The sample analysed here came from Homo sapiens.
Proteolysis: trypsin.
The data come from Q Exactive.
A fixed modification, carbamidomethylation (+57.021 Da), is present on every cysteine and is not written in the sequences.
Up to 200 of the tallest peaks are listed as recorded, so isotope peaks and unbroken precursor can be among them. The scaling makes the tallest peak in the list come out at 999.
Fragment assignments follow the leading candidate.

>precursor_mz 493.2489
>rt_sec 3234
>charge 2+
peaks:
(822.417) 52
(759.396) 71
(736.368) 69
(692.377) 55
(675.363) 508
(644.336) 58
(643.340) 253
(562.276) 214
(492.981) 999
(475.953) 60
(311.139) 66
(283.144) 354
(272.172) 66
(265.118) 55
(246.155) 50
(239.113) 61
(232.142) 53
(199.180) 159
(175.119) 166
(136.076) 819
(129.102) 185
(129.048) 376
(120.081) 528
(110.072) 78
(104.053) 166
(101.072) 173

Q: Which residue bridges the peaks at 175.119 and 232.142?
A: Gap: 57.023 | Match: glycine (G) | Residue mass: 57.021

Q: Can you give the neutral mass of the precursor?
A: From (m/z − 1.00728) × 2 we get 984.483 Da.

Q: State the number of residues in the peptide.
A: The peptide has 8 residues.

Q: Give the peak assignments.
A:
mz,ion
175.119,y1
232.142,y2
562.276,y5
675.363,y6
822.417,y7
311.139,b2
283.144,a2
101.072,Q immonium
104.053,M immonium
120.081,F immonium
136.076,Y immonium

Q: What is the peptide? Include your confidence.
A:
  YFLAQMGR (prob. 99%)

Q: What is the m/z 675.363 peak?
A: The annotation at m/z 675.363 is y6, which stands for the last 6 residues (LAQMGR), charge 1+.

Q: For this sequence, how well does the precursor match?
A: -1.9 ppm, based on a calculated m/z of 493.2498.